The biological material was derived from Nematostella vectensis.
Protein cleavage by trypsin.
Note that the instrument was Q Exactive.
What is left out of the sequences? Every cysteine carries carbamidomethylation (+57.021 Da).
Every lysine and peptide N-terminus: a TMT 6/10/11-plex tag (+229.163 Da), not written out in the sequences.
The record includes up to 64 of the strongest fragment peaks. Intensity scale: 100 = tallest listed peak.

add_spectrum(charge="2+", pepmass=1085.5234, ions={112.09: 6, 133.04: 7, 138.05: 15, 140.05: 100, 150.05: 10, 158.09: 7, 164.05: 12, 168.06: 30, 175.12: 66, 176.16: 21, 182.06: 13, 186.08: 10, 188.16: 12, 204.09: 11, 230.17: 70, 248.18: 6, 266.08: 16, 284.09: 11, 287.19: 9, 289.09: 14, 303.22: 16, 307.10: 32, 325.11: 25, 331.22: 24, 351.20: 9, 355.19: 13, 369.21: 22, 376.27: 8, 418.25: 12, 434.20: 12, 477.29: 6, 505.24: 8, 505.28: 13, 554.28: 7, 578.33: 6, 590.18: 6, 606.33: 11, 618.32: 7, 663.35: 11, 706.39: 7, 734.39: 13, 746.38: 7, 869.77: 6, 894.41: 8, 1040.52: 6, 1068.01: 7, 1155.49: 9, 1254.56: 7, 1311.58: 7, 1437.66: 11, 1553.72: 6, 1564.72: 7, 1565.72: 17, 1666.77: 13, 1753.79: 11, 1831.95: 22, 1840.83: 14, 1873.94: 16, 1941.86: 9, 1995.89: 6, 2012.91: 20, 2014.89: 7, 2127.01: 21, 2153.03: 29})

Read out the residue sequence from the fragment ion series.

Neutral precursor mass: 2169.032 Da, from m/z 1085.5234 at charge 2+.

y-ion series, C-terminus onward, starting at 19.018 (water plus a proton):
y1 175.12: +156.10 = R
y(n) 434.20: +259.08 = a gap consistent with C(+57.02) + V, or M + Q
y(n) 505.24: +71.04 = A
y(n) 618.32: +113.08 = L/I
y(n) 746.38: +128.06 = Q
y(n) 1564.72: +818.34 = a gap, not read here
From: last y ion; to: whole peptide (MH+); difference: 605.32 = a gap, not read here

The b series goes from the N-terminus, and its starting value is a proton (1.007):
b1 331.22: +330.21 = T with the terminal +229.16
b2 418.25: +87.03 = S
b3 505.28: +87.03 = S
b4 606.33: +101.05 = T
b5 663.35: +57.02 = G
b6 734.39: +71.04 = A
b7 894.41: +160.02 = C(+57.02)
b9 1155.49: +261.08 = a gap consistent with C(+57.02) + T, or M(+15.99) + N
b10 1254.56: +99.07 = V
b11 1311.58: +57.02 = G

The complement of y 746.38 lies 113.09 from b 1311.58: L/I

What the steps support is TSSTGAC<gap 261.08>VGLQLA<gap 259.08>R; they leave the rest open. I and L are not distinguished.

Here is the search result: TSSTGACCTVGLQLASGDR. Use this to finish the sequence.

- C(+57.02)T: calculated 261.078, observed 261.08
- SGD: calculated 259.080, observed 259.08
Total: 2169.036 Da calculated, 2169.032 Da from the precursor.

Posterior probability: 0.99
What each peak is: 112.09 is imm R-NH3 | 133.04 is imm C(cam) | 158.09 is y1-NH3 | 175.12 is y1 | 230.17 is tag ion | 289.09 is internal-GAC | 303.22 is a1 | 331.22 is b1 | 418.25 is b2 | 434.20 is y4 | 477.29 is a3 | 505.24 is y5 | 505.28 is b3 | 578.33 is a4 | 606.33 is b4 | 618.32 is y6 | 663.35 is b5 | 706.39 is a6 | 734.39 is b6 | 746.38 is y7 | 894.41 is b7 | 1155.49 is b9 | 1254.56 is b10 | 1311.58 is b11 | 1564.72 is y15